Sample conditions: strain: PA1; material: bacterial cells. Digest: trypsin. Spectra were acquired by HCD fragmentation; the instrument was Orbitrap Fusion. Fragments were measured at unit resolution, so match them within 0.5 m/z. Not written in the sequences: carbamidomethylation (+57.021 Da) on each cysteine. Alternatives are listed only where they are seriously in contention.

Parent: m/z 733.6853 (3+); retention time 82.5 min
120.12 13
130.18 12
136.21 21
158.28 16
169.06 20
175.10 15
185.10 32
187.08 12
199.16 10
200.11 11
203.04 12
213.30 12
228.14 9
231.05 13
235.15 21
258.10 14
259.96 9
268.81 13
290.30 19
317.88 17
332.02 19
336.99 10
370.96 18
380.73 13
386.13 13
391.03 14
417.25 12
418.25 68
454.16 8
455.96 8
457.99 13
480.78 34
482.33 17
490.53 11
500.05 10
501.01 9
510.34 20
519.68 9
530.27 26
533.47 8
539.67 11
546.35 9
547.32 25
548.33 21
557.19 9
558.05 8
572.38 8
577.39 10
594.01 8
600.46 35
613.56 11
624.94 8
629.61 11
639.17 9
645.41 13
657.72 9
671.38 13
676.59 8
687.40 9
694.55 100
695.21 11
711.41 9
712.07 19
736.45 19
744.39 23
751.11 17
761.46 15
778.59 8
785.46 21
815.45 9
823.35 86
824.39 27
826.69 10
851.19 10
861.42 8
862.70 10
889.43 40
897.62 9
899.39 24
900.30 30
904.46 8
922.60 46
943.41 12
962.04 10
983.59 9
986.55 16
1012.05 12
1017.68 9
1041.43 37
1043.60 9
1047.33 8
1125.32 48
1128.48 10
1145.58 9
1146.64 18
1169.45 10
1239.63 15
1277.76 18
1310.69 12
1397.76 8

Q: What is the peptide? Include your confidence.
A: VYGLDNVQAGEMVEFESGVR (prob. 99%)

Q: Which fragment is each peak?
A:
F immonium	120.12
Y immonium	136.21
y1	175.10
a2	235.15
y4	418.25
b9²⁺	480.78
b5-H2O or y5-NH3	530.27
y5	547.32
y6	694.55
b7-NH3 or b14-H2O²⁺	744.39
b7	761.46
y7	823.35
y7 isotope	824.39
b8	889.43
y8-H2O	904.46
y8	922.60
b11	1146.64
y11	1239.63
y12	1310.69

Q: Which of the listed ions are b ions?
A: b7, b8, b9 and b11.